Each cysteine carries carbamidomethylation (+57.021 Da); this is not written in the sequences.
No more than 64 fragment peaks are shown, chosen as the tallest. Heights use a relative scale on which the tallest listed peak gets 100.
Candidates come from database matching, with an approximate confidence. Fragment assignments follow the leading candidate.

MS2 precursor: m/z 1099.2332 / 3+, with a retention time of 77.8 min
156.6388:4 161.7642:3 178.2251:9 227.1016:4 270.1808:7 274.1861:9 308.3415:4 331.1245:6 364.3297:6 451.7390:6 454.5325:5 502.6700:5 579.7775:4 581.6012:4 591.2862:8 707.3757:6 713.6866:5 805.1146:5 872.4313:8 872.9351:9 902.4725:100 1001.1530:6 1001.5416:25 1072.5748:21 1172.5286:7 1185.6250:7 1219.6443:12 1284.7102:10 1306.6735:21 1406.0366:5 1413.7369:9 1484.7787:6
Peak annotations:
270.18: b3
274.19: y2
331.12: AGSD internal
451.74: y8²⁺
591.29: y5
707.38: b13²⁺
872.43: b17²⁺
872.94: b17²⁺+i
902.47: y8
1001.54: y9
1072.57: y10
1185.63: b11
1219.64: y11
1284.71: b12
1306.67: y12
1413.74: b13
1484.78: b14
Candidate: VGLVNAVNRFDVEAGSDFVSFAVPTIMGEVR (confidence 90%)
Calculated mass: 3294.6707 Da
Bonds covered: 13 of 30
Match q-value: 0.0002
Organism: Mycolicibacterium smegmatis
Observed mass: 3294.678 Da

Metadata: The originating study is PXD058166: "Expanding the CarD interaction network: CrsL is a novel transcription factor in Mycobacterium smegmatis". Species: Mycolicibacterium smegmatis. Conditions of this sample: material: cells; genotype: CarD-FLAG; treatment: anhydrotetracycline induction; dose: 1 ng/mL anhydrotetracycline; time: exponential phase (6 h); medium: Middlebrook 7H9 with 0.2% glycerol and 0.05% Tween 80; extract: anti-FLAG immunoprecipitation eluate. The protein sample was treated with trypsin for digestion. Run on Orbitrap Fusion Lumos, fragmented with HCD.